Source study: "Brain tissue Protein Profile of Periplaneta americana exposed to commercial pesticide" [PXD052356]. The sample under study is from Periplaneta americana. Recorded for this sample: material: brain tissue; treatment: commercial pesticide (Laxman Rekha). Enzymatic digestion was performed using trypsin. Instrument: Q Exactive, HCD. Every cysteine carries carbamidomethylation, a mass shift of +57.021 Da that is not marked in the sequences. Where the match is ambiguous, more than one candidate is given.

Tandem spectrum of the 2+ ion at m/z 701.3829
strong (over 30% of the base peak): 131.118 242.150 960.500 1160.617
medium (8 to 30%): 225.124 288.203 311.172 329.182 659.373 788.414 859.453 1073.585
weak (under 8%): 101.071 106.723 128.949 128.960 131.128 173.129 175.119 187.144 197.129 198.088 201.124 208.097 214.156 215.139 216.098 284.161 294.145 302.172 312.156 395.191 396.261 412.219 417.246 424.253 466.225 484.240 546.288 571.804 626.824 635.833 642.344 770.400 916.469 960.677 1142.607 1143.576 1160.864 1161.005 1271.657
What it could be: {"LQSITAELEEIR": "firm, 99%"}
Mass error: +0.1 ppm; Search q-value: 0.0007
What each peak is: 101.071 is immonium Q, 173.129 is int SI-CO, 175.119 is y1, 187.144 is int IT-CO, 197.129 is int IT-H2O, 198.088 is int QS-H2O, 201.124 is int SI, 214.156 is a2, 215.139 is int IT, 216.098 is int QS, 225.124 is b2-NH3, 242.150 is b2, 284.161 is int SIT-H2O, 288.203 is y2, 302.172 is int SIT, 311.172 is b3-H2O, 312.156 is b3-NH3, 329.182 is b3, 417.246 is y3, 424.253 is b4-H2O, 546.288 is y4, 571.804 is y10-H2O²⁺, 635.833 is y11-H2O²⁺, 642.344 is y5-NH3, 659.373 is y5, 770.400 is y6-H2O, 788.414 is y6, 859.453 is y7, 960.500 is y8, 1073.585 is y9, 1142.607 is y10-H2O, 1160.617 is y10, 1271.657 is y11-NH3